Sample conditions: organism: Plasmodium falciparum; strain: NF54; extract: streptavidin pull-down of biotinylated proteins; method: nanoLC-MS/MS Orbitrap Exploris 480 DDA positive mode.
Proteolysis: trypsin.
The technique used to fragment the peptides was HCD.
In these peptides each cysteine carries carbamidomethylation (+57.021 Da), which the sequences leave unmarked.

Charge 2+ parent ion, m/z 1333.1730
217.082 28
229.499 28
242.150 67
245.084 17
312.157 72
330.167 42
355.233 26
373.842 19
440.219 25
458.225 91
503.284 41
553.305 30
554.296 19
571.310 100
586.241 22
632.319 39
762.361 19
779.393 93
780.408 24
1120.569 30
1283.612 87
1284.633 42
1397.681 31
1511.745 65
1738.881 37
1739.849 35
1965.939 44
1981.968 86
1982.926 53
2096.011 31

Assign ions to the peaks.
y4 at 503.284, y5 at 632.319, y6 at 779.393, y9 at 1120.569, y10 at 1283.612, y12 at 1511.745, y14 at 1738.881, y16 at 1981.968, b2 at 217.082, b3 at 330.167, b4 at 458.225, b5 at 571.310, y6-NH3 at 762.361, b3-H2O at 312.157, b4-H2O at 440.219, b5-H2O at 553.305, int IQ at 242.150, int IQL at 355.233

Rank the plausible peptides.
#1 DTIQLINENLDIYNNIFENIEK: 0.99